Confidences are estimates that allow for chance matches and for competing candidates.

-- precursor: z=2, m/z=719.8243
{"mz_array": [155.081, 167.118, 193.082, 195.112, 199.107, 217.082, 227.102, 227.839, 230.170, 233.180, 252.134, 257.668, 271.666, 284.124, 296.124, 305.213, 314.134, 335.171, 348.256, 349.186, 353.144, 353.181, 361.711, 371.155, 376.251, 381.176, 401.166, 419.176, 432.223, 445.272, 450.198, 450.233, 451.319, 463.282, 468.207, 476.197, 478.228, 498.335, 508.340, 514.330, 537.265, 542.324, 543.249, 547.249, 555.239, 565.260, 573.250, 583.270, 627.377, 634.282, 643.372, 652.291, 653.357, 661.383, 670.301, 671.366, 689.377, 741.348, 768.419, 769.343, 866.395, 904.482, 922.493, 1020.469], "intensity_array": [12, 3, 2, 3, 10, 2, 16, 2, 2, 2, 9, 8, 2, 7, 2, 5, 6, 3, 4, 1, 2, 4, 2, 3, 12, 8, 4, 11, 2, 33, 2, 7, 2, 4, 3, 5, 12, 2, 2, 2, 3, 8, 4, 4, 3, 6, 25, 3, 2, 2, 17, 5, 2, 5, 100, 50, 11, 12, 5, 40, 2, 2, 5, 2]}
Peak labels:
193.082,y2
419.176,y4
476.197,y5
573.250,y6
670.301,y7
376.251,b1
543.249,b2
769.343,b4
866.395,b5
1020.469,b7
401.166,y4-H2O
555.239,y6-H2O
652.291,y7-H2O
445.272,b2-H3PO4
542.324,b3-H3PO4
671.366,b4-H3PO4
768.419,b5-H3PO4
922.493,b7-H3PO4
348.256,a1
741.348,a4
155.081,int PG
167.118,int PP-CO
195.112,int PP
199.107,int PE-CO
217.082,int ES
227.102,int PE
252.134,int PPG
284.124,int GPE
296.124,int PES-H2O
314.134,int PES
349.186,int PPGP
371.155,int GPES
381.176,int EPPG
468.207,int PGPES
478.228,int PEPPG
565.260,int PPGPES
305.213,tag ion
Proposed sequence: [TMTpro]-AS[Phospho]PEPPGPESS (0.99)
Molecular formula: C52[13C]7H93N12[15N]2O25P | Mass error: -0.6 ppm | Bonds covered: 7 of 10 | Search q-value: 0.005 | Source protein: 182 kDa tankyrase-1-binding protein (TNKS1BP1, Q9C0C2) | Protein's organism: Homo sapiens | Neutral mass: 1437.634 Da | Specificity: one end was not made by the enzyme

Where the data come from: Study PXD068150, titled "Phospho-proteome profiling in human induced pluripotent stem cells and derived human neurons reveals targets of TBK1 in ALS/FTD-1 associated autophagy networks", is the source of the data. In terms of species, the sample is from Homo sapiens. The sample: method: TMTpro 18-plex, Orbitrap HCD MS2. Proteolytic enzyme: trypsin. Fragmentation by HCD.